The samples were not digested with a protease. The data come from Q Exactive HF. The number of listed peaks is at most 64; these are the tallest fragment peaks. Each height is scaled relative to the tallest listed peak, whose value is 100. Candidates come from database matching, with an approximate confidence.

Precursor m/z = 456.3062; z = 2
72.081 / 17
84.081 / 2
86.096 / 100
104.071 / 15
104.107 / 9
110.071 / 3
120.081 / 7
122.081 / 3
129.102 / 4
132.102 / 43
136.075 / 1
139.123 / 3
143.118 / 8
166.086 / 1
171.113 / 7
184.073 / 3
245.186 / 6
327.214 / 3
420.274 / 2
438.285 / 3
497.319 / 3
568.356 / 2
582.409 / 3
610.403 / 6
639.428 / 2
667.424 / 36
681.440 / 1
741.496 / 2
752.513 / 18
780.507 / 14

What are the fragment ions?
ion	m/z
imm. V	72.08
imm. L/I	86.10
y1	132.10
a2	143.12
b2	171.11
y2	245.19
b3	327.21
b5	497.32
a6	582.41
b6	610.40
a7	639.43
b7	667.42
y7	741.50
a8	752.51
b8	780.51

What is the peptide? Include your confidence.
VARLGLGLL (confidence 85%); LGRAVLGLL (confidence 15%)